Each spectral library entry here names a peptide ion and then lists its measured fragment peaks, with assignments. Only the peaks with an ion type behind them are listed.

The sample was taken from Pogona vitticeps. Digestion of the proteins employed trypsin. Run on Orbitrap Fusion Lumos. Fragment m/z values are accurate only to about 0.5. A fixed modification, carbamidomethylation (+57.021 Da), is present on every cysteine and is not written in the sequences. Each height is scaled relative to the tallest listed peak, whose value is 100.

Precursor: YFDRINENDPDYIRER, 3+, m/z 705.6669
BEGIN PEAKS
(175.22,2) y1
(368.80,19) y5^2+
(475.13,100) y7^2+
(589.29,2) y9^2+
(719.49,2) y5-NH3
(809.42,2) b6
(834.49,2) y6-NH3
(836.46,5) y13-H2O^2+
(931.53,3) y7-NH3
(938.51,3) b7
(948.50,2) y7
(1052.52,2) b8
(1150.45,3) b9-NH3
(1167.51,71) b9
(1379.61,8) b11
END PEAKS
Confidence in the match: confident